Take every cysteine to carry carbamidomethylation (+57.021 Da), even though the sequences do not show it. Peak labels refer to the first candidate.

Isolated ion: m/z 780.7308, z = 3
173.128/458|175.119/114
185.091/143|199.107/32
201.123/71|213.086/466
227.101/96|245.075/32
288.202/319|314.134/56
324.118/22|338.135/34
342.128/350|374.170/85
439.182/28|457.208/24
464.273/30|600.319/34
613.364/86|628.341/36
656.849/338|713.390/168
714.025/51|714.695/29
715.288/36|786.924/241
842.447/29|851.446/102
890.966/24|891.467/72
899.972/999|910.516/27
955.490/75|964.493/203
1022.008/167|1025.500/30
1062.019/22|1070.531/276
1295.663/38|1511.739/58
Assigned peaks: y1 at 175.119, y2 at 288.202, y5 at 613.364, y8 2+ at 464.273, y11 2+ at 628.341, y12 2+ at 656.849, y13 2+ at 713.390, y14 2+ at 786.924, y15 2+ at 851.446, y16 2+ at 899.972, y17 2+ at 964.493, y18 2+ at 1022.008, y19 2+ at 1070.531, y19 3+ at 714.025, b2 at 201.123, y12-NH3 at 1295.663, y15-H2O 2+ at 842.447, y16-H2O 2+ at 890.966, y16-NH3 2+ at 891.467, y17-H2O 2+ at 955.490, y19-NH3 2+ at 1062.019, a2 at 173.128, internal-PD-CO at 185.091, internal-EP-CO at 199.107, internal-PD at 213.086, internal-EP at 227.101, internal-DE at 245.075, internal-PDE-H2O at 324.118, internal-PDE at 342.128, internal-PEF at 374.170, internal-PDEP at 439.182, internal-PDEPEF at 715.288
Suggested sequence: TVPDEPEFIGQAEASRPVEIR
Certainty: near certain
Modifications: none
Elemental formula: C102H162N28O35
Theoretical neutral mass: 2339.1757 Da
Explained intensity: 95%
Cleavages seen: 13 of 20
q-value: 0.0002
Precursor neutral mass: 2339.171 Da

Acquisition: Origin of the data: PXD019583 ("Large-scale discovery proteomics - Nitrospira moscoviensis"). The sample derives from Nitrospira moscoviensis. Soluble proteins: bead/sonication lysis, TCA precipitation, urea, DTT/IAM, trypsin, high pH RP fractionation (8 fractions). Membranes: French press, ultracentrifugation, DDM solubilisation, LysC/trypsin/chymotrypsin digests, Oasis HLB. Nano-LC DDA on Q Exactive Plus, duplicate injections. Conditions of this sample: run type: fraction series; strain: M-1; genome: NZ_CP011801.1; material: cells; medium: NOB mineral salts medium with nitrite; setting: membrane bioreactor, steady state; extract: soluble protein fraction, high pH reversed-phase fractionated; fraction: high pH fraction 3. Enzyme used for proteolysis: trypsin.